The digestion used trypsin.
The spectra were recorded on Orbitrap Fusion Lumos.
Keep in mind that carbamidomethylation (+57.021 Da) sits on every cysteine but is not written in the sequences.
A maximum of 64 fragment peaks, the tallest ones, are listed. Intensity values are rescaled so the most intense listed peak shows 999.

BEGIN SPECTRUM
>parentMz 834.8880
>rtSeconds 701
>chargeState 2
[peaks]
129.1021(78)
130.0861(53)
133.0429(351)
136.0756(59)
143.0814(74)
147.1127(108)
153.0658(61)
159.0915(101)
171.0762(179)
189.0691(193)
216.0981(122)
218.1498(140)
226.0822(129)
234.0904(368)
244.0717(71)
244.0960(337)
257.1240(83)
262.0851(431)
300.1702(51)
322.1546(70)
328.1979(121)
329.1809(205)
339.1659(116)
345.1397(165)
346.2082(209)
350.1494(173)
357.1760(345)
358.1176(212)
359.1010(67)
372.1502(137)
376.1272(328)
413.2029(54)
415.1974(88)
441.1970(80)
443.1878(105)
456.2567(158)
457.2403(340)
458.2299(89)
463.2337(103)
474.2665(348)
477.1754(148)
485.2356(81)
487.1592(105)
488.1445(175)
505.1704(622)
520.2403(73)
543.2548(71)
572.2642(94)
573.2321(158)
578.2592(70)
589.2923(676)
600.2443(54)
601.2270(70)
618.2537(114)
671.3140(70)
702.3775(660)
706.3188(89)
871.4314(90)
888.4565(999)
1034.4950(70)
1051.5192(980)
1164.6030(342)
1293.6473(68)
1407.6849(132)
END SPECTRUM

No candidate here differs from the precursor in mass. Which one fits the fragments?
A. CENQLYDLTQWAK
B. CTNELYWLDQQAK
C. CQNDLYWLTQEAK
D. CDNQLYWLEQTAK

CTNELYWLDQQAK, option B. Ion matches (b and y): 2 for A, 15 for B, 2 for C and 2 for D.

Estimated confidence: 99%
Matched peaks:
- 129.1021: y1-H2O
- 130.0861: y1-NH3
- 133.0429: a1
- 136.0756: imm Y
- 147.1127: y1
- 159.0915: imm W
- 216.0981: internal TN
- 218.1498: y2
- 234.0904: a2
- 244.0717: b2-H2O
- 257.1240: internal QQ
- 262.0851: b2
- 300.1702: internal WL
- 322.1546: internal YW-CO
- 328.1979: y3-H2O
- 329.1809: y3-NH3
- 339.1659: internal NEL-H2O
- 345.1397: internal TNE
- 346.2082: y3
- 350.1494: internal YW
- 357.1760: internal NEL
- 358.1176: b3-H2O
- 359.1010: b3-NH3
- 372.1502: internal DQQ
- 376.1272: b3
- 415.1974: internal WLD
- 443.1878: internal DQQA
- 456.2567: y4-H2O
- 457.2403: y4-NH3
- 463.2337: internal LYW
- 474.2665: y4
- 477.1754: a4
- 485.2356: internal LDQQ
- 487.1592: b4-H2O
- 488.1445: b4-NH3
- 505.1704: b4
- 520.2403: internal NELY
- 543.2548: internal WLDQ
- 572.2642: y5-NH3
- 578.2592: internal YWLD
- 589.2923: y5
- 600.2443: b5-H2O
- 601.2270: b5-NH3
- 618.2537: b5
- 702.3775: y6
- 871.4314: y7-NH3
- 888.4565: y7
- 1034.4950: y8-NH3
- 1051.5192: y8
- 1164.6030: y9
- 1293.6473: y10
- 1407.6849: y11